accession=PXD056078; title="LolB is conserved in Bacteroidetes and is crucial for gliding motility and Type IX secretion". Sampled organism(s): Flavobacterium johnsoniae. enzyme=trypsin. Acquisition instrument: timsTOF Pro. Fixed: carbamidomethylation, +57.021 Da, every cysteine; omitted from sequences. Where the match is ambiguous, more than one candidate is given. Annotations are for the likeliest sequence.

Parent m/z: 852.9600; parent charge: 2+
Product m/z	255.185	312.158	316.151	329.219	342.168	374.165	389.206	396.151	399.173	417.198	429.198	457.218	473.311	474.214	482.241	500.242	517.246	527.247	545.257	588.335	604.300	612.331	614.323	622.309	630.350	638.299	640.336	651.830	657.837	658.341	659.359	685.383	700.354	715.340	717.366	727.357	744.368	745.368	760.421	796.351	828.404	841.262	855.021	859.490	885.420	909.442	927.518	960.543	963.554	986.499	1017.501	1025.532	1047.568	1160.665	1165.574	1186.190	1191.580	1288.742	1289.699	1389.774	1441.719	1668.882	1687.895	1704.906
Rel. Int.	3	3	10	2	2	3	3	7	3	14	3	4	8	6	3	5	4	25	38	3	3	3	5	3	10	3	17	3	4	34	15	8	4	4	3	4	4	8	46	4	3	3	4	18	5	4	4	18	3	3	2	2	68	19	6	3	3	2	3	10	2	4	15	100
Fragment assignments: b3 = 316.15, a4 = 389.21, b4 = 417.20, y4 = 473.31, b6-H2O = 527.25, b6 = 545.26, y5 = 588.34, a7 = 630.35, b7-H2O = 640.34, b7 = 658.34, b8-H2O = 727.36, b8 = 745.37, y7 = 760.42, b9-H2O = 828.40, y8 = 859.49, y9 = 960.54, y10 = 1047.57, b15-H2O = 1441.72, prec = 1704.91
Candidate sequences: {"SDLTGAISTVTADNLVK": 0.99}
Modifications: none | Formula: C72H125N19O28 | Calculated mass: 1703.8941 Da | Precursor error: +6.6 ppm | Species: Flavobacterium johnsoniae | Order not shown by the fragments: S1-L3, G5-A6, T11-A12, N14-K17